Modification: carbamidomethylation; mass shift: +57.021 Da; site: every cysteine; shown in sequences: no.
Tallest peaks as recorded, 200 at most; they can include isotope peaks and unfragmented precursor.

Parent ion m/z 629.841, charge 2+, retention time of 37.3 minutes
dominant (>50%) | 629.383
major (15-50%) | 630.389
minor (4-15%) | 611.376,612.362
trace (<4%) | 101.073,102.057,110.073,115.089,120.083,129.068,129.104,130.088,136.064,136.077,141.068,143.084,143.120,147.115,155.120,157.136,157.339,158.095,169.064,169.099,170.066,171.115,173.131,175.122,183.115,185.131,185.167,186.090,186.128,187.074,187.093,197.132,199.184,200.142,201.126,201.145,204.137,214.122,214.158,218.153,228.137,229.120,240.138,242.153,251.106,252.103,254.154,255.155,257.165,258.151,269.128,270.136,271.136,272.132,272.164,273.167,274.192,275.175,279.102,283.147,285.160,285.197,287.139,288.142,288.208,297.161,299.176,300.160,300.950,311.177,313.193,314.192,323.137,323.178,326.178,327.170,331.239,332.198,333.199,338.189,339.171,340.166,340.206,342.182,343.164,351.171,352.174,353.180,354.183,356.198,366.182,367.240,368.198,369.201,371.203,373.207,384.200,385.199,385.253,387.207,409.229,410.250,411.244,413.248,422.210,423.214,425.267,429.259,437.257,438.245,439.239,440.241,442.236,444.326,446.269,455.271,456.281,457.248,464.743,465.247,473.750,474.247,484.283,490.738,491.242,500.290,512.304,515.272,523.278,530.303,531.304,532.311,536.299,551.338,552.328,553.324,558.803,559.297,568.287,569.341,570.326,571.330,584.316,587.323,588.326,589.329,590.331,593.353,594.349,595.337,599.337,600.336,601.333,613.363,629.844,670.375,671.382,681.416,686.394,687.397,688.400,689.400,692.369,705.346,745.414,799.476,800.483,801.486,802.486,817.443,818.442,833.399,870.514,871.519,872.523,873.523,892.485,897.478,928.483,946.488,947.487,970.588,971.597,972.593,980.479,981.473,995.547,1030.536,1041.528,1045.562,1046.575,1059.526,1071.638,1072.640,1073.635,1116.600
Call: AAAVEFASSHIR, 0.99
Chemical formula: C55H87N17O17 | Calculated mass: 1257.6466 Da | Share of listed intensity explained: 13% | Precursor neutral mass: 1257.667 Da
Fragment matches:
b3	214.122
y8	946.488
y1	175.122
int. AVE	300.160
y7	817.443
y6	670.375
y5	599.337
b2	143.084
y8+i	947.487
a4	285.197
immonium F	120.083
b4	313.193
int. AAV	242.153
y7+i	818.442
y4	512.304
y9	1045.562
precursor²⁺	629.844
a2	115.089
immonium H	110.073
y9²⁺	523.278
y8-H2O²⁺	464.743
y1-NH3	158.095
y6+i	671.382
y10²⁺	558.803
y7²⁺	409.229
y3	425.267
y10	1116.600
y2	288.208
y5+i	600.336
b5	442.236
a3	186.128
int. SHI	338.189
y9+i	1046.575
y8-H2O	928.483
y8-H2O²⁺+i	465.247
immonium E	102.057
y8²⁺	473.750
Apparently also in the isolation window: GQTVAIVGPTGAGK (2+), giving y1 147.115, b2 186.090, y2 204.137, y3 275.175, b3 287.139, y4 332.198, b5 457.248, y6 530.303, y7 587.323, y8 686.394, y9 799.476, y10 870.514

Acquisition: The enzyme used for digestion was trypsin. The spectra come from Q Exactive HF-X, and fragmentation was by HCD.